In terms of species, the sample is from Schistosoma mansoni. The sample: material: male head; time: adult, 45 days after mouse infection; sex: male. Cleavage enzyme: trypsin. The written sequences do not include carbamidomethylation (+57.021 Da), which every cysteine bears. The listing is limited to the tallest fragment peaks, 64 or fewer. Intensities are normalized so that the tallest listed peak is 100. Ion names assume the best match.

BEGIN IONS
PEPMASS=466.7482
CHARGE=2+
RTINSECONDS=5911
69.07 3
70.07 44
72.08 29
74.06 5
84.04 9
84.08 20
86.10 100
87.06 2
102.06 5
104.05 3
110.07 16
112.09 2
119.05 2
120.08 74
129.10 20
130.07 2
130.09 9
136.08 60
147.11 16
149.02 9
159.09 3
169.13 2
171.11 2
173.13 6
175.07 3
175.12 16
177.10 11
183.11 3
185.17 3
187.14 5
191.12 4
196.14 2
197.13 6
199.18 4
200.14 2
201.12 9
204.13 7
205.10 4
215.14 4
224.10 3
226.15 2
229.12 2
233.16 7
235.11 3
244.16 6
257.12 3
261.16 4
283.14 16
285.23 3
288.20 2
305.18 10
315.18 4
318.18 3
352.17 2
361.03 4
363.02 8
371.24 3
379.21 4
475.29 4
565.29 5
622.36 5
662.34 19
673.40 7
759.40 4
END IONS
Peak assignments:
74.06 → imm(T)
84.08 → imm(K-NH3)
86.10 → imm(L/I)
120.08 → imm(F)
129.10 → y1-H2O
130.09 → y1-NH3
136.08 → imm(Y)
147.11 → y1
171.11 → int GL
177.10 → int FG-CO
187.14 → int LT-CO
197.13 → int LT-H2O
201.12 → y4-NH3++
204.13 → y2
205.10 → int FG
215.14 → int LT
283.14 → a2
305.18 → y3
318.18 → int FGL
352.17 → int FFG
475.29 → y5
622.36 → y6
Assignment: YFFGLTGK
Conf.: 99%
Lower-ranked matches: none
Mods: none; Elemental formula: C47H65N9O11; Monoisotopic mass: 931.4804 Da; Matched intensity: 59%; Backbone bonds with an ion: 5 of 7; Species: Schistosoma mansoni; Precursor neutral mass: 931.482 Da; Residues whose order the peaks leave open: Y1-F2, G4-L5